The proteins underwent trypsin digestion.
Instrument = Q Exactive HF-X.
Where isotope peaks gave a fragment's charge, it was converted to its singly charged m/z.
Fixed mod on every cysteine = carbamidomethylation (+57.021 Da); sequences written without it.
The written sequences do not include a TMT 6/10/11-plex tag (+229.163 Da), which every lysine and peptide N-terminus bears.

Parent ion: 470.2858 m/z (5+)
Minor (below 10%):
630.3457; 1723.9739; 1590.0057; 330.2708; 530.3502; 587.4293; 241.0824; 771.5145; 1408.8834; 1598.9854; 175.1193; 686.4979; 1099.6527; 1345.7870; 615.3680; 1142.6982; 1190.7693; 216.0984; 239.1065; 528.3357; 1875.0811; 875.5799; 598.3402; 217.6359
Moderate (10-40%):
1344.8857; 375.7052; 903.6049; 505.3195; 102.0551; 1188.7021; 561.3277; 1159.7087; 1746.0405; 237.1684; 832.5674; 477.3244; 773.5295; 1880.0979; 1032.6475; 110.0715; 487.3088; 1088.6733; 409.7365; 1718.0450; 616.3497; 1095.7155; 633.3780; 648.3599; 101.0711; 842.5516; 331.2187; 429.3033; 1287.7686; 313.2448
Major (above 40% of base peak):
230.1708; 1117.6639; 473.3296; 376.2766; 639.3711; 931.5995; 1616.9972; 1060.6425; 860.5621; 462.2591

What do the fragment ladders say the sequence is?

The 5+ precursor ion, m/z 470.2858, has neutral mass 2346.393 Da.

y series, C-terminal end first, starting from the mass of water plus a proton (19.018):
y1 376.2766: +357.2588 = K(+229.16)
y2 473.3296: +97.0530 = P
y(n) 1088.6733: +615.3437 = a gap that this step does not resolve
y(n) 1159.7087: +71.0354 = A
y(n) 1287.7686: +128.0599 = possibly Q, or A + G (order not shown)
The gap from the last y ion to the whole peptide (MH+) is 1059.63, which corresponds to a gap that this step does not resolve

Beginning at a proton (1.007), read the b ions from the N-terminus:
b1 587.4293: +586.4220 = K(+229.16) with the terminal +229.16
b2 686.4979: +99.0686 = V
b3 773.5295: +87.0316 = S
b4 860.5621: +87.0326 = S
b5 931.5995: +71.0374 = A
b6 1060.6425: +129.0430 = E
b7 1117.6639: +57.0214 = G
b8 1188.7021: +71.0382 = A
b10 1616.9972: +428.2951 = possibly A + K(+229.16) (order not shown)
b11 1746.0405: +129.0433 = E
b12 1875.0811: +129.0406 = E
Remaining mass between the last b ion and MH+ - H2O: 454.31 = possibly K(+229.16) + P (order not shown)

Joining the ladders at b 1616.9972 and y 1088.6733: 357.26 = K(+229.16)

We match the spectrum to KVSSAEGAAKEEPK, calculated mass 2346.393 Da.

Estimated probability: 0.99
Ion assignments:
230.1708 → cleaved tag
1117.6639 → b7
473.3296 → y2
376.2766 → y1
931.5995 → b5
1616.9972 → b10
1060.6425 → b6
860.5621 → b4
903.6049 → a5
102.0551 → imm E
1188.7021 → b8
1159.7087 → y6
1746.0405 → b11
237.1684 → y2++
832.5674 → a4
773.5295 → b3
1032.6475 → a6
487.3088 → int KE
1088.6733 → y5
1718.0450 → a11
616.3497 → int KEE
842.5516 → b4-H2O
429.3033 → int AK
1287.7686 → y8
587.4293 → b1
1598.9854 → b10-H2O
686.4979 → b2
1099.6527 → b7-H2O
1875.0811 → b12
598.3402 → int KEE-H2O